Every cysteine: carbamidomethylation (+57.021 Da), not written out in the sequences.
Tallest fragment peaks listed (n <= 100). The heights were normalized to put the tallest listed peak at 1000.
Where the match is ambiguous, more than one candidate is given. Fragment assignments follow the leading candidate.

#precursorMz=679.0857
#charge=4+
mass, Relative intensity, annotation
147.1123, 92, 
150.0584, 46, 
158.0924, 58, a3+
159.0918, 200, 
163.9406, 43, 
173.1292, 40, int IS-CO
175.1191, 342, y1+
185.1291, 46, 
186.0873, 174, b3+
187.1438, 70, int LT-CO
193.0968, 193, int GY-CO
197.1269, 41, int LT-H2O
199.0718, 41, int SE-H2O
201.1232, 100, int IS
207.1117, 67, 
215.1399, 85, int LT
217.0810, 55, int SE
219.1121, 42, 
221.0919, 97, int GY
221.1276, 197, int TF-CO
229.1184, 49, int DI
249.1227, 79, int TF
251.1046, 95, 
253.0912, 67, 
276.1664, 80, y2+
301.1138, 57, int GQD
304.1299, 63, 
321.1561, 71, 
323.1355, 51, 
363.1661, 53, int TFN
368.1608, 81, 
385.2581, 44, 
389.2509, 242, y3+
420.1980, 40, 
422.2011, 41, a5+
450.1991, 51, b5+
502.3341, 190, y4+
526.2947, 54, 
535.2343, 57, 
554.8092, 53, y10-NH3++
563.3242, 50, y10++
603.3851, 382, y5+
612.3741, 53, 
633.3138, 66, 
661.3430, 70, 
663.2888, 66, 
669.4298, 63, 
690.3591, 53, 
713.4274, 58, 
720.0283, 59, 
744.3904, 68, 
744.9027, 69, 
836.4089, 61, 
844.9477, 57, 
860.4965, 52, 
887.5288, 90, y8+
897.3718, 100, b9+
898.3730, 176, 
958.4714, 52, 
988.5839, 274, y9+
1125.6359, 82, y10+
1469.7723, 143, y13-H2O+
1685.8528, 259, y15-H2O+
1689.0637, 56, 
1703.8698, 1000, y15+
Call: GAGYTFGQDISETFNHTNGLTLITR (99%)
Modifications: none | Elemental formula: C119H181N33O40 | Error: -0.2 ppm | Matched intensity: 68% | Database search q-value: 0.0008 | Neutral mass: 2712.314 Da

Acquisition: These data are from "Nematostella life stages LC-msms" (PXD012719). The sample derives from Nematostella vectensis. Digestion was done with trypsin. The mass spectrometer was Q Exactive. Charge deconvolution was applied to those fragments whose charge was readable.